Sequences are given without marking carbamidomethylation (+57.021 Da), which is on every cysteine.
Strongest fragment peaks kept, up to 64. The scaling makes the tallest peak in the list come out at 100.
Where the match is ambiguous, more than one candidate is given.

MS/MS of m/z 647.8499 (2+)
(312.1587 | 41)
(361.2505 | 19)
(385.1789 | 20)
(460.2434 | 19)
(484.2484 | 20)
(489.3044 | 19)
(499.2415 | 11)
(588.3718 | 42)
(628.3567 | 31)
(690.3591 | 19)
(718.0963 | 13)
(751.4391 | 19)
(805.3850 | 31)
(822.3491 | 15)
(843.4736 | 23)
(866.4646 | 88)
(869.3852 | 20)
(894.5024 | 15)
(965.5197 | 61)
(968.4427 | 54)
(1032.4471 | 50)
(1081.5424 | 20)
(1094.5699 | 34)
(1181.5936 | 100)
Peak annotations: 361.2505 is y3 +TIK | 489.3044 is y4 +Q | 588.3718 is y5 +V | 751.4391 is y6 +Y | 866.4646 is y7 +D | 965.5197 is y8 +V | 1094.5699 is y9 +E | 1181.5936 is y10 +S | 312.1587 is b3-H2O
Peptide call: ISEVDYVQTIK
Conf.: 0.99
PTMs: none
Theoretical neutral mass: 1293.6816 Da
Cleavages seen: 8 of 10
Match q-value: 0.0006
Precursor neutral mass: 1293.685 Da

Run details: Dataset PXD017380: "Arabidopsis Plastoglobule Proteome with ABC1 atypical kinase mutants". Sample organism: Arabidopsis thaliana. Proteolysis was carried out with trypsin. Measurements were performed with Q Exactive as the instrument.